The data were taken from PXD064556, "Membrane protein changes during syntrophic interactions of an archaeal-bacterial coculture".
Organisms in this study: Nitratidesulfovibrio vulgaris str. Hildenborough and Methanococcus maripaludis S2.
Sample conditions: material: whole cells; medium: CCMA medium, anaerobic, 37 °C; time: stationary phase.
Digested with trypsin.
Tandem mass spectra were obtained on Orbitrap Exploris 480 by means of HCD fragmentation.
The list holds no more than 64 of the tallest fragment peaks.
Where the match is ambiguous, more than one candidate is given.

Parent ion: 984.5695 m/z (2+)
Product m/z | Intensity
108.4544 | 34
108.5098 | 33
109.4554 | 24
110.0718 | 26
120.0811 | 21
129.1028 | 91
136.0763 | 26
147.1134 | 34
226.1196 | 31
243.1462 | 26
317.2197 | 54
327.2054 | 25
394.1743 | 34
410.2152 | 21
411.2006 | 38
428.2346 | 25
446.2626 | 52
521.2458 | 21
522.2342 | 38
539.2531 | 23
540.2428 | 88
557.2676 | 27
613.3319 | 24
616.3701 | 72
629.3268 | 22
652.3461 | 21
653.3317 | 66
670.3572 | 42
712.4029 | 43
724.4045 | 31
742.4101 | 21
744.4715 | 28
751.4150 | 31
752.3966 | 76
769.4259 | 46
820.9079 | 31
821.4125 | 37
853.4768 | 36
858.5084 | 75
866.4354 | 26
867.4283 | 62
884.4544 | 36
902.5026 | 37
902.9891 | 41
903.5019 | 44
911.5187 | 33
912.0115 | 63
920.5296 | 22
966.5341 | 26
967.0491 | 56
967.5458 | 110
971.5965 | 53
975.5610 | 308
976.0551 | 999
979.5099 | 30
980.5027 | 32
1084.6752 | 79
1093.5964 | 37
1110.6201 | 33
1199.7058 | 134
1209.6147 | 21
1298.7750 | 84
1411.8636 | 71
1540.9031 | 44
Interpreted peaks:
y_1+ 147.11
y_3+ 317.22
y_4+ 446.26
y_6+ 616.37
y_7+ 744.47
y_8+ 858.51
y_9+ 971.60
y_10+ 1084.68
y_11+ 1199.71
y_12+ 1298.78
y_13+ 1411.86
y_14+ 1540.90
y_17++ 920.53
b_5+ 557.27
b_6+ 670.36
b_7+ 769.43
b_8+ 884.45
b_10+ 1110.62
b_17++ 911.52
y_1-H2O+ 129.10
y_17-NH3++ 912.01
b_4-H2O+ 410.22
b_4-NH3+ 411.20
b_5-H2O+ 539.25
b_5-NH3+ 540.24
b_6-H2O+ 652.35
b_6-NH3+ 653.33
b_7-H2O+ 751.42
b_7-NH3+ 752.40
b_8-H2O+ 866.44
b_8-NH3+ 867.43
b_9-NH3+ 980.50
b_10-NH3+ 1093.60
b_17-H2O++ 902.50
b_17-NH3++ 902.99
p-H2O++ 975.56
p-NH3++ 976.06
NK internal 243.15
Potential peptides: {"QGNKELVDLINKGIEAVK": "almost certain"}
Modified residues: none; Molecular formula: C86H150N24O28; Precursor error: +9.8 ppm; Explained intensity: 78%; Source protein: Amino acid ABC transporter, periplasmic amino acid-binding protein (DVU_1238, Q72CP5); Position in protein: 214-231; Taxon: Nitratidesulfovibrio vulgaris; Observed mass: 1967.124 Da; Stretches of unproven order: G2-K4, G13-I14, A16-V17